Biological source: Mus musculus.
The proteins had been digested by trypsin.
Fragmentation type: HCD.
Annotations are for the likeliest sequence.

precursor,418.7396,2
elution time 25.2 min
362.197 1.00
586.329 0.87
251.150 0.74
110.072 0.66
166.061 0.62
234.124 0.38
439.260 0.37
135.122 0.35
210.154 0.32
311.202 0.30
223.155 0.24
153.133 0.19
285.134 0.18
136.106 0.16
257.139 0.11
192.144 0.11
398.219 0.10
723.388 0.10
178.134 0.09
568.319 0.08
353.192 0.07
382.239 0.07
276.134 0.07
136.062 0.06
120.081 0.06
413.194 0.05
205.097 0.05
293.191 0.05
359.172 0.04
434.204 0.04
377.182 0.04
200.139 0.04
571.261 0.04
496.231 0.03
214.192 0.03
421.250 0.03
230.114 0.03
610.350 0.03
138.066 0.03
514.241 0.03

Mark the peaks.
- 110.072: imm. H
- 120.081: imm. F
- 135.122: y1-H2O
- 136.106: y1-NH3
- 153.133: y1
- 192.144: y2-H2O
- 205.097: internal FG
- 210.154: y2
- 223.155: a2
- 230.114: internal GAT
- 251.150: b2
- 257.139: internal HF-CO
- 276.134: internal FGA
- 285.134: internal HF
- 293.191: y3-H2O
- 311.202: y3
- 353.192: y7-H2O++
- 362.197: y7++
- 377.182: internal FGAT
- 382.239: y4
- 398.219: b3
- 413.194: internal HFGA
- 421.250: y5-H2O
- 439.260: y5
- 568.319: y6-H2O
- 586.329: y6
- 723.388: y7

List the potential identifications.
IHFGATGK[Label:13C(6)]
Confidence: 99%

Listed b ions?
b2 and b3.

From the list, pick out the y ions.
y1, y2, y3, y4, y5, y6 and y7.

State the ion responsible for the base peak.
For m/z 362.197, the assignment is y7++: the last 7 residues (HFGATGK), charge 2+.

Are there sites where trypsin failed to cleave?
The peptide contains none.